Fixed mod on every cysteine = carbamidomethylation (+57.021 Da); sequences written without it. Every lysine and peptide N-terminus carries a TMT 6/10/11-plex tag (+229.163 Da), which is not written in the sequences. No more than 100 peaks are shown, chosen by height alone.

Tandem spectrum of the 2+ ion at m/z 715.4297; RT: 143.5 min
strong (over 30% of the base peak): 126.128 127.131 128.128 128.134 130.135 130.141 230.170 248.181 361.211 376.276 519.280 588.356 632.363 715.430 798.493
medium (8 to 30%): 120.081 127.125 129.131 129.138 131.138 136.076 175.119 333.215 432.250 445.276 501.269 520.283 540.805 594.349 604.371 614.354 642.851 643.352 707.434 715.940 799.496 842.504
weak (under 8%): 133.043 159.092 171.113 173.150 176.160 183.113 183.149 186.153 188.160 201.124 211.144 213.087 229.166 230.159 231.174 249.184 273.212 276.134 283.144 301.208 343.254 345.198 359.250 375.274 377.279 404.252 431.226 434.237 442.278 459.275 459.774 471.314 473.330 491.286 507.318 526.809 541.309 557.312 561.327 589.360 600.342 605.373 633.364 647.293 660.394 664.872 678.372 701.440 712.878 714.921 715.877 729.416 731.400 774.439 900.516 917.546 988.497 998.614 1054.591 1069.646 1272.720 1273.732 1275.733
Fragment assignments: 126.128 reporter ion; 127.125 reporter ion; 127.131 reporter ion; 128.128 reporter ion; 128.134 reporter ion; 129.131 reporter ion; 129.138 reporter ion; 130.135 reporter ion; 130.141 reporter ion; 131.138 reporter ion; 183.113 SI-H2O internal; 183.149 IP-CO internal; 201.124 SI internal; 211.144 IP internal; 213.087 PD internal; 230.170 whole tag; 231.174 whole tag isotope; 333.215 a1; 359.250 y1-NH3; 361.211 b1; 376.276 y1; 377.279 y1 isotope; 404.252 a2; 432.250 b2; 491.286 a3; 501.269 b3-H2O; 519.280 b3; 520.283 b3 isotope; 526.809 y8-NH3 2+; 588.356 y3; 589.360 y3 isotope; 604.371 a4; 605.373 a4 isotope; 614.354 b4-H2O; 632.363 b4; 633.364 b4 isotope; 701.440 y4; 715.430 prec 2+; 729.416 b5; 798.493 y5; 799.496 y5 isotope; 842.504 b6; 998.614 y7; 1054.591 b8; 1069.646 y8
Sequence: MASIPLPDK, 0.99
Modifications: only the fixed ones | Precursor mass error: +2.3 ppm | Protein's organism: Homo sapiens | Observed mass: 1428.845 Da | Specificity: one end was not made by the enzyme

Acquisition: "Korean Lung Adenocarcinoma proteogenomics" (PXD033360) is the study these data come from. The sample derives from Homo sapiens. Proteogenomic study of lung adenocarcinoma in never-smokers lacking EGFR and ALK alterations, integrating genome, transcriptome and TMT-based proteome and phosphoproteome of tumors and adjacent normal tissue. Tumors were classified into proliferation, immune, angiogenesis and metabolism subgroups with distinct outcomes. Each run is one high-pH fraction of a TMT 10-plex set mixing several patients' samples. Conditions of this sample: material: lung tissue; clinical group: never-smoker lung adenocarcinoma without EGFR or ALK alteration; extract: tryptic peptides, high-pH reversed-phase fraction, global proteome; fraction: 10. The peptides result from digestion with trypsin. For these measurements the instrument was Q Exactive and fragmentation was done by HCD.